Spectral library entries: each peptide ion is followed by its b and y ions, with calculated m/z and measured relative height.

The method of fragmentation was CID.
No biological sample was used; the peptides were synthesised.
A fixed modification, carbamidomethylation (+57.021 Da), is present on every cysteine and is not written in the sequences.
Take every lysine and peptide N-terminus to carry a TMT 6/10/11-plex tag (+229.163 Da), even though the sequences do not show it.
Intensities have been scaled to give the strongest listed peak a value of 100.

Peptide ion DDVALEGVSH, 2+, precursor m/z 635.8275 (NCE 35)
243.109/35.0 [y2]
342.177/3.0 [y3]
345.197/14.0 [b1]
399.199/20.0 [y4]
460.224/26.0 [b2]
463.733/2.0 [y9 2+]
528.241/13.0 [y5]
559.292/24.0 [b3]
630.330/7.0 [b4]
712.362/5.0 [y7]
743.414/38.0 [b5]
811.431/14.0 [y8]
872.456/50.0 [b6]
926.458/4.0 [y9]
929.478/47.0 [b7]
1028.546/100.0 [b8]
1115.578/69.0 [b9]

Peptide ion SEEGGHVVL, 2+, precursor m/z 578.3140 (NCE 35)
413.698/71.0 [b6 2+]
446.245/2.0 [b2]
463.232/100.0 [b7 2+]
512.767/68.0 [b8 2+]
689.330/3.0 [b5]
826.389/6.0 [b6]
925.458/2.0 [b7]

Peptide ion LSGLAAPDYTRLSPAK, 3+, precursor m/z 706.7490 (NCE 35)
272.686/2.0 [y3 2+]
316.202/1.0 [y4 2+]
343.254/11.0 [b1]
372.744/1.0 [y5 2+]
376.276/14.0 [y1]
430.286/6.0 [b2]
447.313/5.0 [y2]
450.795/2.0 [y6 2+]
487.308/7.0 [b3]
501.319/3.0 [y7 2+]
544.366/27.0 [y3]
582.851/100.0 [y8 2+]
600.392/14.0 [b4]
631.398/18.0 [y4]
640.364/2.0 [y9 2+]
671.429/22.0 [b5]
687.883/21.0 [b11 2+]
688.890/10.0 [y10 2+]
724.409/12.0 [y11 2+]
742.466/31.0 [b6]
744.482/18.0 [y5]
759.927/11.0 [y12 2+]
787.941/4.0 [b13 2+]
816.470/6.0 [y13 2+]
836.467/2.0 [b14 2+]
839.519/2.0 [b7]
844.980/9.0 [y14 2+]
871.986/7.0 [b15 2+]
888.496/52.0 [y15 2+]
900.583/1.0 [y6]
954.546/43.0 [b8]
1117.609/2.0 [b9]
1164.694/2.0 [y8]
1218.657/2.0 [b10]
1376.774/4.0 [y10]
1447.811/1.0 [y11]

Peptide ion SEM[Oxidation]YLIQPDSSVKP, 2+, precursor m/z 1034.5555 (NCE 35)
446.245/4.3 [b2]
473.328/8.5 [y2]
593.280/2.1 [b3]
746.461/25.5 [y5]
756.344/4.3 [b4]
861.488/2.1 [y6]
869.428/12.8 [b5]
958.541/44.7 [y7]
977.024/100.0 [b13 2+]
982.512/21.3 [b6]
1086.599/12.8 [y8]
1110.570/27.7 [b7]
1199.683/8.5 [y9]
1312.767/4.3 [y10]
1322.650/14.9 [b9]
1595.782/2.1 [b12]

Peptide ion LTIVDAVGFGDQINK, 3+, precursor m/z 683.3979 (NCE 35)
343.254/5.5 [b1]
376.276/32.7 [y1]
423.748/1.8 [y5 2+]
444.302/1.8 [b2]
452.258/3.6 [y6 2+]
490.319/100.0 [y2]
525.793/10.9 [y7 2+]
554.303/25.5 [y8 2+]
557.386/5.5 [b3]
603.403/34.5 [y3]
639.356/10.9 [y10 2+]
656.454/14.6 [b4]
696.870/1.8 [y11 2+]
731.461/9.1 [y4]
746.404/1.8 [y12 2+]
771.481/16.4 [b5]
802.946/1.8 [y13 2+]
842.518/18.2 [b6]
846.488/10.9 [y5]
853.470/1.8 [y14 2+]
903.510/34.5 [y6]
941.587/45.5 [b7]
998.608/23.6 [b8]
1050.578/9.1 [y7]
1107.600/5.5 [y8]
1145.677/9.1 [b9]
1202.698/1.8 [b10]
1317.725/3.6 [b11]

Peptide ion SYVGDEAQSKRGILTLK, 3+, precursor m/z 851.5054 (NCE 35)
317.202/3.0 [b1]
376.276/18.0 [y1]
480.266/12.0 [b2]
489.360/6.0 [y2]
515.353/1.0 [y7 2+]
579.334/9.0 [b3]
590.407/9.0 [y3]
636.355/4.0 [b4]
693.982/4.0 [y8 2+]
703.492/11.0 [y4]
737.498/9.0 [y9 2+]
751.382/57.0 [b5]
762.409/7.0 [b10 2+]
801.527/21.0 [y10 2+]
816.576/6.0 [y5]
837.046/36.0 [y11 2+]
840.459/13.0 [b11 2+]
868.970/4.0 [b12 2+]
873.597/11.0 [y6]
880.425/13.0 [b6]
901.567/100.0 [y12 2+]
925.512/12.0 [b13 2+]
951.462/4.0 [b7]
959.080/4.0 [y13 2+]
982.054/5.0 [b14 2+]
987.591/27.0 [y14 2+]
1029.698/5.0 [y7]
1032.578/7.0 [b15 2+]
1037.125/9.0 [y15 2+]
1079.521/5.0 [b8]
1089.120/7.0 [b16 2+]
1118.657/14.0 [y16 2+]
1166.553/5.0 [b9]
1473.988/1.0 [y9]
1523.811/1.0 [b10]

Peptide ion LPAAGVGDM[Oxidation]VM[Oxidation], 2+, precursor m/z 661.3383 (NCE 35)
265.122/14.6 [y2]
343.254/41.6 [b1]
412.157/5.6 [y3]
440.307/3.4 [b2]
511.344/34.8 [b3]
527.184/5.6 [y4]
582.381/40.5 [b4]
584.205/66.3 [y5]
639.403/20.2 [b5]
683.274/7.9 [y6]
738.471/100.0 [b6]
740.295/37.1 [y7]
795.493/11.2 [b7]
811.332/31.5 [y8]
910.520/11.2 [b8]
979.422/59.6 [y10]
1057.555/39.3 [b9]
1156.623/58.4 [b10]